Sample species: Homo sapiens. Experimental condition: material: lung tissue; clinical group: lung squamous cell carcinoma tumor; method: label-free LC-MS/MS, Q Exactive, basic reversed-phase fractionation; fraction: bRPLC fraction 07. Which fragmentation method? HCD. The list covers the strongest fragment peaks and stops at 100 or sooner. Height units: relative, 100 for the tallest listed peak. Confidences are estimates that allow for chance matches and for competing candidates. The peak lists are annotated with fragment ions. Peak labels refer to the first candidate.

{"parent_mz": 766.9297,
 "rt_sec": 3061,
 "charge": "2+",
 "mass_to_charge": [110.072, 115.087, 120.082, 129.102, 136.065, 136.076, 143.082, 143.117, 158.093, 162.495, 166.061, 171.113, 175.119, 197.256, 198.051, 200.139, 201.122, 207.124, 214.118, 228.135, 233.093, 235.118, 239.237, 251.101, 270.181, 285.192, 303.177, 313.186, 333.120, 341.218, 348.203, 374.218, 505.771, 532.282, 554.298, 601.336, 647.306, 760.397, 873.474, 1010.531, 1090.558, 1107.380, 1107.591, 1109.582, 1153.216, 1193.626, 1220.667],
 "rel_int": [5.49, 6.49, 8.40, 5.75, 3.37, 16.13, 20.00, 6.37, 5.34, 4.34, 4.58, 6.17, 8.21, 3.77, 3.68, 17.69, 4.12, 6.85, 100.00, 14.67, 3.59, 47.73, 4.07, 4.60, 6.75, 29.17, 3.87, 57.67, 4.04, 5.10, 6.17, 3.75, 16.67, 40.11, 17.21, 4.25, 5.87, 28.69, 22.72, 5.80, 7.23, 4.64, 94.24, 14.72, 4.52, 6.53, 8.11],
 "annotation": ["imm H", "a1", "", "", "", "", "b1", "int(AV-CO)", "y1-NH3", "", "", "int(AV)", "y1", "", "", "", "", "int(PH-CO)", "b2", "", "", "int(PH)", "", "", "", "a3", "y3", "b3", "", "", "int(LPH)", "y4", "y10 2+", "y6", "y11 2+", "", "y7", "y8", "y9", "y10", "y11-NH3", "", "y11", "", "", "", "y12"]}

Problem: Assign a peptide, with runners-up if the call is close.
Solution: (carb)-VAVLPHILDTGAAGR (almost certain)

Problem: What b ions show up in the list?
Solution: b1, b2 and b3.

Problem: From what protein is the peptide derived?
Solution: Protein disulfide-isomerase A6 (PDIA6, Q15084), residues 299 to 313.